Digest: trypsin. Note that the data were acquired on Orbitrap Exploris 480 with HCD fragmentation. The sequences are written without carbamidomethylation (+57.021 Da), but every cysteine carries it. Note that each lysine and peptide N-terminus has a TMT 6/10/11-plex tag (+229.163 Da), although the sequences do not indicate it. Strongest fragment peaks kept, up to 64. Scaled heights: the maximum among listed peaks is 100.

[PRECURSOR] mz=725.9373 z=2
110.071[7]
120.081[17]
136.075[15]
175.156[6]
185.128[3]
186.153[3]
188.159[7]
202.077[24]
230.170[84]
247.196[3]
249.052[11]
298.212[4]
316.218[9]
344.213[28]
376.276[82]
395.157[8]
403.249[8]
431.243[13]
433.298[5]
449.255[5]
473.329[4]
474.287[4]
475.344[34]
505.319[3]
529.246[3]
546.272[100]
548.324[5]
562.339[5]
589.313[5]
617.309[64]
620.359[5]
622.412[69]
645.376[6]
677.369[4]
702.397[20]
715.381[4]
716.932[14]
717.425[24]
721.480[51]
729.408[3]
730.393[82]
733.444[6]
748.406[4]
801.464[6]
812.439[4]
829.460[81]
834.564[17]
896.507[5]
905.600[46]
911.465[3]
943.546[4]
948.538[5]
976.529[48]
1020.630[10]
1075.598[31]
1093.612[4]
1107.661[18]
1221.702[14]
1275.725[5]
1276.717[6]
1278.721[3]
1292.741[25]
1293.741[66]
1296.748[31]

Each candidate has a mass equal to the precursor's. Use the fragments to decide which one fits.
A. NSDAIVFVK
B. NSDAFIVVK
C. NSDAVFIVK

A - NSDAIVFVK. b and y ions that find a matching peak: 16 for A, 12 for B and 12 for C.

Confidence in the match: 99%
Annotated peaks: 120.08 Imm-F; 185.13 int. AI; 230.17 tag ion; 316.22 a1; 344.21 b1; 376.28 y1; 403.25 a2; 431.24 b2; 475.34 y2; 529.25 b3-NH3; 546.27 b3; 589.31 a4; 617.31 b4; 622.41 y3; 702.40 a5; 716.93 p-H2O 2+; 717.43 p-NH3 2+; 721.48 y4; 730.39 b5; 801.46 a6; 812.44 b6-NH3; 829.46 b6; 834.56 y5; 905.60 y6; 948.54 a7; 976.53 b7; 1020.63 y7; 1075.60 b8; 1107.66 y8